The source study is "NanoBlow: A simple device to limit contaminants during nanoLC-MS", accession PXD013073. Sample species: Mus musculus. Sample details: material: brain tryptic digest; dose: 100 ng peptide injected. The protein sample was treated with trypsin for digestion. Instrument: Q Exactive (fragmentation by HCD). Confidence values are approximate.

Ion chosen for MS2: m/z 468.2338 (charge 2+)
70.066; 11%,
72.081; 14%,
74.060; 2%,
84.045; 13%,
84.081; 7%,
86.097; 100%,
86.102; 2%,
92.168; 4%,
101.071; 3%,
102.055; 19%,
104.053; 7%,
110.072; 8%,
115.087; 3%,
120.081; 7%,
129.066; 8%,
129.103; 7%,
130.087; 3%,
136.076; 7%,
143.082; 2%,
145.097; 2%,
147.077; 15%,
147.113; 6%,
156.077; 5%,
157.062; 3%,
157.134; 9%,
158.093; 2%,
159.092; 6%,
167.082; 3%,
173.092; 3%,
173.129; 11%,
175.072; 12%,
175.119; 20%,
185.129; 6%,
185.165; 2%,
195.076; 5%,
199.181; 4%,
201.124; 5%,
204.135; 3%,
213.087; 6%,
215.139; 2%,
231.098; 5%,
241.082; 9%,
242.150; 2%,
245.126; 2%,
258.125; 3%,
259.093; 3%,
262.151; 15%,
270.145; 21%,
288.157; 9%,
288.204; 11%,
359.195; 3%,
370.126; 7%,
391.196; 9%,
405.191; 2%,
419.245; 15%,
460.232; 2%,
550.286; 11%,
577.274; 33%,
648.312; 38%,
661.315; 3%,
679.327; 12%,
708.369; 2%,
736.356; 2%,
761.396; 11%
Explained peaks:
- imm(E-H2O), 84.05
- imm(L/I), 86.10
- imm(E), 102.06
- a(2)+, 147.08
- b(2)-H2O+, 157.06
- int LA-CO, 157.13
- y(1)-NH3+, 158.09
- imm(W), 159.09
- int SL-CO, 173.13
- b(2)+, 175.07
- y(1)+, 175.12
- int LA, 185.13
- int SL, 201.12
- y(2)-NH3+, 245.13
- int AW, 258.13
- y(2)+, 262.15
- b(3)-H2O+, 270.15
- b(3)+, 288.16
- b(4)+, 359.20
- y(3)+, 391.20
- y(4)+, 577.27
- y(5)+, 648.31
- y(6)+, 761.40
Best hit: SSLAWESR [firm]
PTMs: none
Chemical formula: C40H62N12O14
Calculated mass: 934.4508 Da
Bonds covered: 6 of 7
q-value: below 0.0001
Source protein: Chondroitin sulfate proteoglycan 5 (Cspg5, Q71M36)
Residues: 48-55
Precursor neutral mass: 934.453 Da